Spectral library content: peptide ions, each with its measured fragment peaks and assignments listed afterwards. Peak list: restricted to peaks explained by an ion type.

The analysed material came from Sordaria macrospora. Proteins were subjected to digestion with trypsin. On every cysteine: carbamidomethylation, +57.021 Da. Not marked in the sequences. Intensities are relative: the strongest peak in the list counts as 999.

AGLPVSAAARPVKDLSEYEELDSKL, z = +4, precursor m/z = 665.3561
2221.14 999 = y20
347.23 371 = y3
216.13 261 = int(SK)
996.49 227 = y8
704.38 202 = y6
833.42 196 = y7
242.15 158 = b3
462.26 155 = y4
260.20 144 = y2
575.34 142 = y5
284.16 111 = int(PVS)
1212.55 110 = y10
265.12 66 = int(EY-CO)
1125.52 48 = y9
293.11 48 = int(EY)
1325.65 47 = y11
815.41 46 = y7-H2O
Confidence: confident, 99%

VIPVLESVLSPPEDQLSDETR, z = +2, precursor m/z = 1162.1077
1286.59 999 = y11
1373.61 432 = y12
1487.70 218 = y13 M+1
439.25 217 = int(PVLE)
1486.70 128 = y13
738.44 103 = b7
848.41 93 = y7
837.51 71 = b8
310.21 69 = b3
197.13 65 = int(PV)
625.36 63 = int(PVLESV)
819.49 57 = b8-H2O
1189.53 56 = y10
526.29 45 = int(PVLES)
405.21 36 = y3
409.28 29 = b4
651.41 28 = b6
950.59 24 = b9
963.43 18 = y8
1019.61 18 = b10-H2O
1469.67 17 = y13-NH3
Confidence: confident, 98%

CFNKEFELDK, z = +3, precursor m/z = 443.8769
120.08 999 = immonium F
129.10 658 = y1-H2O
280.11 576 = a2
147.11 490 = y1
262.14 446 = y2
375.22 439 = y3
651.34 439 = y5
133.04 360 = a1
130.09 327 = y1-NH3
504.27 297 = y4
102.06 284 = immonium E
486.25 245 = y4-H2O
780.38 237 = y6
662.26 194 = b5-NH3
762.37 157 = y6-H2O
277.12 151 = int(EF)
511.76 145 = y8 2+
308.11 135 = b2
908.48 128 = y7
422.15 120 = b3
679.29 119 = b5
243.15 112 = int(NK)
585.30 110 = y9 2+
249.12 95 = int(EF-CO)
372.19 89 = int(NKE)
454.74 82 = y7 2+
Confidence: confident, 99%

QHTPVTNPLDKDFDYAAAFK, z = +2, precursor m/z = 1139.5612
1911.95 999 = y17
350.15 823 = b3-NH3
266.13 740 = b2
1500.74 705 = y13
670.36 572 = y6
1175.58 541 = y10
249.10 525 = b2-NH3
367.17 511 = b3
436.26 399 = y4
761.36 386 = b7-NH3
1591.75 384 = b14-NH3
1086.53 351 = b10-NH3
349.16 349 = b3-H2O
365.22 347 = y3
294.18 342 = y2
248.11 325 = b2-H2O
1715.83 300 = y15
932.45 286 = y8
2132.01 264 = b19
1896.88 262 = b17-NH3
546.27 240 = b5-NH3
1967.92 236 = b18-NH3
1614.77 224 = y14
760.37 224 = b7-H2O
1047.48 221 = y9
507.29 204 = y5
2013.01 173 = y18
412.22 164 = int(PVTN)
Confidence: confident, 99%

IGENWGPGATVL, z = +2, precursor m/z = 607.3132
86.10 999 = immonium L/I
965.45 447 = b10-H2O
132.10 415 = y1
231.17 258 = y2
201.12 245 = int(TV)
173.13 203 = int(TV-CO)
600.28 201 = b5
640.27 177 = b6-NH3
657.30 168 = b6
966.43 154 = b10-NH3
557.33 144 = y6
865.38 134 = b9-NH3
583.25 132 = b5-NH3
414.20 130 = b4
572.28 114 = a5
171.11 109 = b2
226.12 102 = int(PGA)
983.46 102 = b10
300.16 93 = b3
159.09 63 = immonium W
811.37 62 = b8
882.40 61 = b9
Confidence: confident, 99%

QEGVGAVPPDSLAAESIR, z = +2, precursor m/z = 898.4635
1155.60 999 = y11
1382.72 141 = y14
454.19 102 = b5-NH3
1254.67 92 = y12
525.23 80 = b6-NH3
846.47 74 = y8
623.31 56 = b7-H2O
396.19 52 = b4-H2O
641.32 40 = b7
578.30 40 = y11 2+
542.26 39 = b6
1058.55 37 = y10
315.13 36 = b3
414.20 35 = b4
1538.82 30 = y16
961.49 30 = y9
258.11 29 = b2
524.25 29 = b6-H2O
397.17 28 = b4-NH3
613.33 27 = a7
1325.71 27 = y13
1137.60 25 = y11-H2O
1138.58 20 = y11-NH3
889.46 20 = parent-H2O 2+
386.21 18 = a4
375.23 15 = y3
228.13 14 = int(VGA)
285.16 13 = int(GVGA)
241.08 11 = b2-NH3
Confidence: confident, 99%